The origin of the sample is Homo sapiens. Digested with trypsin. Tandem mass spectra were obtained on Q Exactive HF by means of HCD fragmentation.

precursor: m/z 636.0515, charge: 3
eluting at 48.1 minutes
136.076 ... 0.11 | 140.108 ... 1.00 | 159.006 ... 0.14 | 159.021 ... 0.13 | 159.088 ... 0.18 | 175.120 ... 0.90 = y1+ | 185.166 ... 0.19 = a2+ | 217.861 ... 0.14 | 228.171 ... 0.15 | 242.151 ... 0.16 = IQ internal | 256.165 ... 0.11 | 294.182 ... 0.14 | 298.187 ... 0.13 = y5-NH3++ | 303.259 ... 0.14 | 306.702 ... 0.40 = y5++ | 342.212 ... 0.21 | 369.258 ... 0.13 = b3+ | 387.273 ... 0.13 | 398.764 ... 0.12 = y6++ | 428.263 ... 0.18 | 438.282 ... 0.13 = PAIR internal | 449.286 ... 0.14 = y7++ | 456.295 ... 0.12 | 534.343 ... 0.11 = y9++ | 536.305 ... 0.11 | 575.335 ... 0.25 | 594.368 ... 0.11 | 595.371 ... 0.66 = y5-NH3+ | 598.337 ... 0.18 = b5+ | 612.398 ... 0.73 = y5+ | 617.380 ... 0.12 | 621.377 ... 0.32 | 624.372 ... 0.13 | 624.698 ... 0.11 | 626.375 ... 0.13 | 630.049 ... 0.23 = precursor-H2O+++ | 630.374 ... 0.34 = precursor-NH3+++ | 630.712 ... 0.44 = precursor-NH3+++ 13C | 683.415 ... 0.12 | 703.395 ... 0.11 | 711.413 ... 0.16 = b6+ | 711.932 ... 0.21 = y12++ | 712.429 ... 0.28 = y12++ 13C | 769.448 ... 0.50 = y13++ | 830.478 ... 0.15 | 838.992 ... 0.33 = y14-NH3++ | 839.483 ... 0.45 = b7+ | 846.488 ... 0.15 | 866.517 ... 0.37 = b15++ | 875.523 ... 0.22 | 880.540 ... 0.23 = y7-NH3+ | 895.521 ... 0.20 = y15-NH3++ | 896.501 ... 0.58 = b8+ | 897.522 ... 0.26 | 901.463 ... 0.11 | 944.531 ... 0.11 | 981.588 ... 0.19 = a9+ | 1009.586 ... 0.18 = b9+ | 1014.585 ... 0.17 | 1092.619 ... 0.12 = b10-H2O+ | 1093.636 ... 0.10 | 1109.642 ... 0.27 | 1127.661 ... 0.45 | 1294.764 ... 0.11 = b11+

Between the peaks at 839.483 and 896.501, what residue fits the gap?
A residue mass of 57.021, that of glycine (G), matches the observed gap of 57.018.

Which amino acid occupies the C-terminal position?
It is arginine (R).

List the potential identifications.
VLRDNIQGITK(prop)PAIRR (prob. 90%)

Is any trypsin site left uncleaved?
Yes, 2; the enzyme did not cut after R3 and R15.

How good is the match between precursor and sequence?
The m/z calculates to 636.0497, so the error is +2.9 ppm.

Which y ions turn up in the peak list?
y1, y5, y6, y7, y9, y12 and y13.

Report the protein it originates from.
Histone H4 (H4C1, P62805), residues 22 to 37.